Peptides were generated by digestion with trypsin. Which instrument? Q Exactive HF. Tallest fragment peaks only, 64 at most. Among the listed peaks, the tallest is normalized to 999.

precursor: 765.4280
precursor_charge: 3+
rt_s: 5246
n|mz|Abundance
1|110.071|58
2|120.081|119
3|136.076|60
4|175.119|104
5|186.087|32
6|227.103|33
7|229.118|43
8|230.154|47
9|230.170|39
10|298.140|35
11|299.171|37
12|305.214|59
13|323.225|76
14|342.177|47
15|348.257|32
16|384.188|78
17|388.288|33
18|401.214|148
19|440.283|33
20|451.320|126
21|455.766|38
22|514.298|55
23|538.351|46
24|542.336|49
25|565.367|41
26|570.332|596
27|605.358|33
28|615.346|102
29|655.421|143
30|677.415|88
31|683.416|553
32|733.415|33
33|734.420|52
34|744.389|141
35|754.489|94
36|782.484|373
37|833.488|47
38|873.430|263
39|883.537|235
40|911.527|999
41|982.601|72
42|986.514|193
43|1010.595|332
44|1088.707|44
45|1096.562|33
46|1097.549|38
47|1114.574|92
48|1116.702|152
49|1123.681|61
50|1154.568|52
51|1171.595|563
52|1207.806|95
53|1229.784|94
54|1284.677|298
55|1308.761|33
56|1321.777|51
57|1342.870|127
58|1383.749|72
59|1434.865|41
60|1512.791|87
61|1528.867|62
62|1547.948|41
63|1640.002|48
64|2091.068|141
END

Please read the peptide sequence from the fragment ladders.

In neutral form, the 3+ precursor at m/z 765.4280 has a mass of 2293.262 Da.

From a start of water plus a proton (19.018), the y ions read from the C-terminal end:
y1 175.119: +156.101 = R
y3 401.214: +226.095 = maybe E + P; order not shown
y4 514.298: +113.084 = L/I
y5 615.346: +101.048 = T
y6 744.389: +129.043 = E
y7 873.430: +129.041 = E
y8 986.514: +113.084 = L/I
y9 1114.574: +128.060 = Q
y10 1171.595: +57.021 = G
y11 1284.677: +113.082 = L/I
y12 1383.749: +99.072 = V
y13 1512.791: +129.042 = E
Last y ion to whole peptide (MH+): 781.48 = a gap that this step does not resolve

In the b series, reading runs from the N-terminus and begins at a proton (1.007):
b2 570.332: +569.325 = maybe H + Q, after taking off the terminal +304.21; order not shown
b3 683.416: +113.084 = L/I
b4 782.484: +99.068 = V
b5 911.527: +129.043 = E
b6 1010.595: +99.068 = V
b7 1123.681: +113.086 = L/I
b9 1308.761: +185.080 = maybe A + N, or G + Q; order not shown

Sequence with mass gaps: <569.325>LVEVLGQLEETL<226.095>R. I and L are not distinguished.

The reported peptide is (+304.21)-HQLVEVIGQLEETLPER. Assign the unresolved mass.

569.325: (+304.21)-HQ, 569.325 by calculation
226.095: PE, 226.095 by calculation
Whole peptide: calculated 2293.260 Da, measured 2293.262.

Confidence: 99%
Annotation: 110.071 is H immonium; 175.119 is y1+; 186.087 is internal GQ; 227.103 is internal PE; 229.118 is internal VE; 299.171 is y5-H2O++; 305.214 is tag ion; 384.188 is y3-NH3+; 401.214 is y3+; 514.298 is y4+; 542.336 is a2+; 570.332 is b2+; 615.346 is y5+; 655.421 is a3+; 683.416 is b3+; 744.389 is y6+; 754.489 is a4+; 782.484 is b4+; 873.430 is y7+; 883.537 is a5+; 911.527 is b5+; 982.601 is a6+; 986.514 is y8+; 1010.595 is b6+; 1096.562 is y9-H2O+; 1097.549 is y9-NH3+; 1114.574 is y9+; 1123.681 is b7+; 1154.568 is y10-NH3+; 1171.595 is y10+; 1284.677 is y11+; 1308.761 is b9+; 1383.749 is y12+; 1512.791 is y13+